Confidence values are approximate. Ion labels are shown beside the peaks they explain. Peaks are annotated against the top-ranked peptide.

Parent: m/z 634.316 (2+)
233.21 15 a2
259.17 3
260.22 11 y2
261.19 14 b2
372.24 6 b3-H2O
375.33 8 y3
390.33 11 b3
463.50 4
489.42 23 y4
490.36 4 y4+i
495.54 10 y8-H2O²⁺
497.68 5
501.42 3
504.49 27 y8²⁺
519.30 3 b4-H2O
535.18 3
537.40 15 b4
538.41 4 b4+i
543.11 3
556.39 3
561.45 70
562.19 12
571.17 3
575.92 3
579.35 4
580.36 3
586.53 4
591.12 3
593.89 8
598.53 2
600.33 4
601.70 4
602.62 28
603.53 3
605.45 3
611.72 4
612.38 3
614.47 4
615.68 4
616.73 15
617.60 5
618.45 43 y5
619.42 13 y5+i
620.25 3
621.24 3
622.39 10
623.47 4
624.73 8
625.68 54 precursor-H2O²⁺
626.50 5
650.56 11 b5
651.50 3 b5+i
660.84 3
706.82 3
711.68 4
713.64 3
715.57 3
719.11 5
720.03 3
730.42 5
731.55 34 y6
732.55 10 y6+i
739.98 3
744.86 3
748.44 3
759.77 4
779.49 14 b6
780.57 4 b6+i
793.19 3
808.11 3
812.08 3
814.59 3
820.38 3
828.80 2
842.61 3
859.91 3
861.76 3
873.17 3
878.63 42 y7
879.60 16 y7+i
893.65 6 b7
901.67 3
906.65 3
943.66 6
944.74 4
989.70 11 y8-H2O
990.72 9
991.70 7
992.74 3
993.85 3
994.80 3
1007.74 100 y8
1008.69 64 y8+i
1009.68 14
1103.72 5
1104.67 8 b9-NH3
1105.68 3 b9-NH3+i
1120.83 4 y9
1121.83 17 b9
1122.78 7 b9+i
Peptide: FLEM(ox)LENDLK
Confidence: confident, 99%
Modified residues: oxidation on M4; Matched intensity: 62%; Bond coverage: 9 of 9; Observed mass: 1266.617 Da

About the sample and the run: The origin of the sample is Selaginella moellendorffii. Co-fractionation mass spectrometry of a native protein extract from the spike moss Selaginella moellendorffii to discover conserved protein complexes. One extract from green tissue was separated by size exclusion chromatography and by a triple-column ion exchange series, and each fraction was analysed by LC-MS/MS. The sample: run type: fraction series; material: green tissue; extract: native protein extract, size exclusion chromatography; fraction: SEC fraction 23. Digestion of the proteins employed trypsin. Instrument for these spectra: Orbitrap Fusion Lumos. Fragments were measured at unit resolution, so match them within 0.5 m/z.